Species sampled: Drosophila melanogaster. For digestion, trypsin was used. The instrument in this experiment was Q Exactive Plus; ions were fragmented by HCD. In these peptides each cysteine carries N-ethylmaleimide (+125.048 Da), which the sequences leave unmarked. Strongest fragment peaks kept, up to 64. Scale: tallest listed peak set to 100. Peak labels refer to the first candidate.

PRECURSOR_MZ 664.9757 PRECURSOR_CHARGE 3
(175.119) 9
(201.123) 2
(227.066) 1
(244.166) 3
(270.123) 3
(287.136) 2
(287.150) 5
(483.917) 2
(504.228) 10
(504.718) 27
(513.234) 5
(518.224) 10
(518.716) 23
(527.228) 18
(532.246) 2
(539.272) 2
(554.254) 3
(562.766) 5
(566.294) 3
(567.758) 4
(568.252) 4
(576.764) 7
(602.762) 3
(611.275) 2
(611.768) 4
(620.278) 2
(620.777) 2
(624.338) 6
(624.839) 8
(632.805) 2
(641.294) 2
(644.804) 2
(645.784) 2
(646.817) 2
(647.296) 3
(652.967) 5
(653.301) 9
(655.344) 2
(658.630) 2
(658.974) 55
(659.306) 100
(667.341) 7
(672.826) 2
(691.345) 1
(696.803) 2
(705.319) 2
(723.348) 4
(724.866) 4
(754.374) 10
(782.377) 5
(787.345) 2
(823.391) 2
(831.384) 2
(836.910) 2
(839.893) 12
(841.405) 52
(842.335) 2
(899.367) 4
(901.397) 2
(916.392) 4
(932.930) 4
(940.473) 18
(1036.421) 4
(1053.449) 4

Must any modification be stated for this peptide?
None.

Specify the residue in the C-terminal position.
R (arginine).

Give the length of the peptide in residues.
Number of residues: 17.

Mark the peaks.
175.119	y1 +R
566.294	y4 +YVE
667.341	y5 +T
754.374	y6 +S
841.405	y7 +S
940.473	y8 +V
539.272	y9^2 +H
646.817	y12^2 +GTG
724.866	y13^2 +R
782.377	y14^2 +D
839.893	y15^2 +D
932.930	y16^2 +W
916.392	b8
1053.449	b9 +H
527.228	b9^2
576.764	b10^2 +V
620.278	b11^2 +S
287.136	y2-NH3
823.391	y7-H2O
831.384	y15-NH3^2
842.335	b7-NH3
899.367	b8-NH3
1036.421	b9-NH3
518.224	b9-H2O^2
518.716	b9-NH3^2
567.758	b10-H2O^2
568.252	b10-NH3^2
611.275	b11-H2O^2
611.768	b11-NH3^2
705.319	b13-H2O^2
787.345	b14-NH3^2
901.397	b16-NH3^2
287.150	a2
658.974	parent-H2O^3
659.306	parent-NH3^3
620.777	b11^2 isotope

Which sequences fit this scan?
QWDDRGTGHVSSTYVER
Match confidence: near certain, 99%
Next best: none found

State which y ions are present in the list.
y1, y4, y5, y6, y7, y8, y9, y12, y13, y14, y15 and y16.

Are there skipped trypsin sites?
After R5; 1 in total.